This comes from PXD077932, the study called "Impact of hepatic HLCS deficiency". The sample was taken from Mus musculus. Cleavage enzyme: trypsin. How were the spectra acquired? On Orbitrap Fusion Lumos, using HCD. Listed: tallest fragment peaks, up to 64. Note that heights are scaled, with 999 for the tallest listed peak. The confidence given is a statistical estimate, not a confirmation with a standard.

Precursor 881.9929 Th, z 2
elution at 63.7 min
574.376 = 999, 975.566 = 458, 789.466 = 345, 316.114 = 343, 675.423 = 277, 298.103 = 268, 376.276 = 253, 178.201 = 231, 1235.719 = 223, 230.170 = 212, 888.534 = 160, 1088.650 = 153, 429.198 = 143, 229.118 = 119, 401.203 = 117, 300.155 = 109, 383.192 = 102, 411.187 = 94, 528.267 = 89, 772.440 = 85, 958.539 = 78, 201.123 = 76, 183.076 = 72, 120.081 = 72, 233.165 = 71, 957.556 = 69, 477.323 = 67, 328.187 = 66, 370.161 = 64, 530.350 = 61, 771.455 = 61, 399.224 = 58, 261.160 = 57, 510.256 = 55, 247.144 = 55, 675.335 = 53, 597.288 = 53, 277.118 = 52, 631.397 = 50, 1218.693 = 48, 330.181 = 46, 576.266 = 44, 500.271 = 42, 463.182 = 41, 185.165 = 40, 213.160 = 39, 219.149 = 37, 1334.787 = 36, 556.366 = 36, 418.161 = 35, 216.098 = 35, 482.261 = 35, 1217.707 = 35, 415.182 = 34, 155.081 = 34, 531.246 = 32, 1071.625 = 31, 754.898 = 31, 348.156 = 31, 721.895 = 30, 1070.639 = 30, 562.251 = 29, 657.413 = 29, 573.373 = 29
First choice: EADLVFISVNTPTK(tmt)
Match probability: 0.99
Modified residues: a TMT 6/10/11-plex tag on K14 | Chemical formula: C77[13C]4H132N17[15N]O25 | Theoretical neutral mass: 1761.9716 Da | Error: -0.2 ppm | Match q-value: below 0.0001 | Protein: UDP-glucose 6-dehydrogenase (Ugdh, O70475) | Position in protein: 81-94 | Protein's organism: Mus musculus | Precursor neutral mass: 1761.971 Da | Order taken from the database: E1-D3
Ions assigned:
- y1, 376.276
- y2, 477.323
- y3, 574.376
- y4, 675.423
- y5, 789.466
- y6, 888.534
- y7, 975.566
- y8, 1088.650
- y9, 1235.719
- y10, 1334.787
- b3, 316.114
- b4, 429.198
- b5, 528.267
- b6, 675.335
- y3-H2O, 556.366
- y4-H2O, 657.413
- y5-H2O, 771.455
- y5-NH3, 772.440
- y7-H2O, 957.556
- y7-NH3, 958.539
- y8-H2O, 1070.639
- y8-NH3, 1071.625
- y9-H2O, 1217.707
- y9-NH3, 1218.693
- b2-H2O, 183.076
- b3-H2O, 298.103
- b4-H2O, 411.187
- b5-H2O, 510.256
- a4, 401.203
- a5, 500.271
- LV-CO internal, 185.165
- IS internal, 201.123
- LV internal, 213.160
- NT internal, 216.098
- VF-CO internal, 219.149
- DL internal, 229.118
- FI-CO internal, 233.165
- VF internal, 247.144
- FI internal, 261.160
- ADL internal, 300.155
- DLV internal, 328.187
- ADLV internal, 399.224
- imm(F), 120.081
- tag ion, 230.170